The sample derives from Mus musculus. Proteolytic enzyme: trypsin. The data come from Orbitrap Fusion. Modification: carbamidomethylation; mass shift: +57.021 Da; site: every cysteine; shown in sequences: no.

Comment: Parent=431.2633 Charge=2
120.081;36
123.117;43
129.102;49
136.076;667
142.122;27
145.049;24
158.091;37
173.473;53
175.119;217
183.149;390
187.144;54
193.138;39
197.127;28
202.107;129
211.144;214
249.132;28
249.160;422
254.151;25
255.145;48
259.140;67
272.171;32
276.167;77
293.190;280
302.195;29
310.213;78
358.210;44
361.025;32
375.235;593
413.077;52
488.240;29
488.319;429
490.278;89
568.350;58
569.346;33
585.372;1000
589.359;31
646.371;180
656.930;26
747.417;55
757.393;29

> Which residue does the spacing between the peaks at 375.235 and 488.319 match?
The gap comes to 113.084. The residue that fits is leucine or isoleucine (L/I), residue mass 113.084.

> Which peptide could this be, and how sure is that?
LYPIVTR (confidence 0.99)

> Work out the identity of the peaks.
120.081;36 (?)
123.117;43 (?)
129.102;49 (?)
136.076;667 (Y immonium)
142.122;27 (?)
145.049;24 (?)
158.091;37 (y1-NH3)
173.473;53 (?)
175.119;217 (y1)
183.149;390 (int(PI-CO))
187.144;54 (?)
193.138;39 (?)
197.127;28 (?)
202.107;129 (?)
211.144;214 (int(PI))
249.132;28 (?)
249.160;422 (a2)
254.151;25 (?)
255.145;48 (?)
259.140;67 (?)
272.171;32 (?)
276.167;77 (y2)
293.190;280 (y5^2+)
302.195;29 (?)
310.213;78 (int(PIV))
358.210;44 (y3-NH3)
361.025;32 (?)
375.235;593 (y3)
413.077;52 (?)
488.240;29 (?)
488.319;429 (y4)
490.278;89 (?)
568.350;58 (b5-H2O)
569.346;33 (?)
585.372;1000 (y5)
589.359;31 (?)
646.371;180 (?)
656.930;26 (?)
747.417;55 (?)
757.393;29 (?)

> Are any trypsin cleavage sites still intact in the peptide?
No.

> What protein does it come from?
Cytochrome P450 3A (Cyp3a44, Q9EQW4), residues 367 to 373.

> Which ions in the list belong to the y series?
y1, y2, y3, y4 and y5.

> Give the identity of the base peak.
Peak m/z 585.372 -> y5: the last 5 residues (PIVTR), charge 1+.